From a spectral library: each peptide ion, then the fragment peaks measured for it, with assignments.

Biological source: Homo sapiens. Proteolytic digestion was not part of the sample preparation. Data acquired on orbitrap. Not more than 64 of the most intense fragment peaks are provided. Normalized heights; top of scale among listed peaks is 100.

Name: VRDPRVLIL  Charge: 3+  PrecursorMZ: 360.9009
83.110	2	?
83.718	3	?
84.081	2	?
86.097	100	L/I immonium
88.076	1	?
100.113	1	?
105.188	2	?
110.072	4	?
118.087	2	?
120.081	40	b2-NH3++
129.103	4	?
130.758	4	?
130.772	5	?
130.783	9	?
130.794	6	?
130.807	4	?
130.821	2	?
132.102	41	y1
187.144	3	?
199.181	4	?
203.139	2	?
215.139	2	?
219.664	1	?
233.165	6	?
233.190	1	?
239.151	2	b2-NH3
249.097	17	?
251.151	3	?
251.201	4	?
270.178	2	?
299.219	5	?
300.131	2	?
303.637	2	?
308.222	2	?
312.683	5	b5++
326.233	6	?
332.219	3	?
352.247	1	?
353.229	2	internal-PRV
371.204	59	b3
388.759	2	?
411.764	6	?
418.268	2	?
418.789	1	?
438.318	5	?
444.320	1	?
466.313	21	internal-PRVL
523.116	1	?
523.158	1	?
550.347	3	?
551.402	10	?
572.377	1	?
579.398	17	internal-PRVLI
709.436	18	?
723.425	14	b6
773.254	1	?
808.514	12	a7
836.514	72	b7
866.488	1	?
921.599	30	a8
935.604	4	?
949.594	28	b8
1006.241	1	?
1122.656	1	?
Estimated probability: 98%

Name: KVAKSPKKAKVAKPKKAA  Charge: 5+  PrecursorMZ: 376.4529
130.087	2	?
130.106	2	?
130.729	1	?
130.753	6	?
143.118	2	?
147.113	1	?
155.118	2	?
169.098	1	?
171.113	1	?
183.150	3	?
200.140	5	?
211.145	1	b2-NH3
226.155	8	?
235.161	1	?
240.153	2	?
257.672	2	b5++
344.742	2	?
354.251	2	internal-PKK
356.997	2	?
359.240	3	?
360.066	5	?
373.049	2	prec-NH3^5
438.892	2	?
452.556	2	?
496.323	1	b5-H2O
514.335	4	b5
521.349	4	?
522.000	1	?
526.336	1	?
545.357	1	?
560.708	1	?
642.428	1	y6
726.478	1	y14++
881.080	3	?
904.608	5	?
1011.664	3	y10
1139.762	3	y11
1334.418	1	?
1364.913	23	b13
1451.946	14	y14
1505.976	3	?
1580.039	16	y15
1651.078	29	y16
1692.075	3	?
1733.127	3	y17-NH3
1742.989	1	?
1750.144	36	y17
1773.165	4	?
1779.169	8	?
1790.172	21	?
1843.194	21	?
1861.213	100	?
1877.236	17	?
1880.245	7	?
1989.310	6	?
Estimated probability: 99%

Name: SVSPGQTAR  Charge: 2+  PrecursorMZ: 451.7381
127.087	2	internal-PG-CO
129.103	30	?
130.087	1	?
136.076	2	?
155.082	3	internal-PG
155.118	1	?
157.098	9	internal-SP-CO
159.113	67	a2
173.129	1	?
175.119	8	y1
185.092	4	internal-SP
187.108	25	b2
200.140	2	?
201.124	1	?
224.103	3	internal-SPG-H2O
226.156	5	?
242.115	1	internal-SPG
246.157	2	y2
257.198	1	?
259.141	1	?
274.140	3	b3
281.197	1	?
283.141	4	internal-PGQ
330.178	1	y3-NH3
347.205	6	y3
370.172	2	internal-SPGQ
384.189	1	internal-PGQT
457.253	3	y4-H2O
458.237	2	y4-NH3
475.263	10	y4
509.283	1	?
515.258	3	y5-NH3
532.285	49	y5
542.265	1	?
612.311	7	y6-NH3
629.338	100	y6
672.344	1	?
686.360	4	?
698.361	5	y7-H2O
699.346	4	y7-NH3
716.370	66	y7
726.354	1	?
Estimated probability: 99%